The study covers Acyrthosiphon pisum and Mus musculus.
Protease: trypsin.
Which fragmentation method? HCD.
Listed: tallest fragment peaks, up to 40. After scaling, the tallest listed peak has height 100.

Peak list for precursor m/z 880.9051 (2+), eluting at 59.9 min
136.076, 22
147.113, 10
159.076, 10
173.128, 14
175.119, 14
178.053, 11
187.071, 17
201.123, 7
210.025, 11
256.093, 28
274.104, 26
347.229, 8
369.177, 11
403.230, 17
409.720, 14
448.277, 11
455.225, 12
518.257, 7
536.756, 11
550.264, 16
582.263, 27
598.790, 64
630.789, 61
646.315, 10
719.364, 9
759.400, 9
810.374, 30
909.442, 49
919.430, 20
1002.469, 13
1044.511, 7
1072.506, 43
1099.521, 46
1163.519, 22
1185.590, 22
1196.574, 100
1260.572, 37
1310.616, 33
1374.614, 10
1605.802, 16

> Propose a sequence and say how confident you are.
DASINPPM[+15.9949]C[+57.0215]LQDVER
Certainty: 90%
Other possibilities: DASINPP[+15.9949]MC[+57.0215]LQDVER (5%)
The peaks do not settle the modification site.

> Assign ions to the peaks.
1196.574 -> y(10)-CH4SO, 598.790 -> y(10)-CH4SO^2, 630.789 -> y(10)^2, 1099.521 -> y(9)-CH4SO, 1260.572 -> y(10), 1310.616 -> y(11)-CH4SO, 256.093 -> b(3)-H2O, 582.263 -> y(9)^2, 274.104 -> b(3), 1163.519 -> y(9), 919.430 -> y(7), 187.071 -> b(2), 403.230 -> y(3), 550.264 -> y(9)-CH4SO^2, 175.119 -> y(1), 1002.469 -> y(8)-CH4SO, 369.177 -> b(4)-H2O, 159.076 -> a(2), 1374.614 -> y(11), 646.315 -> y(5), 759.400 -> y(6), 518.257 -> y(4)

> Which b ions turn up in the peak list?
b2 and b3.

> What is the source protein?
Carboxylesterase 3A (Ces3a, Q63880, Mus musculus), residues 92 to 106.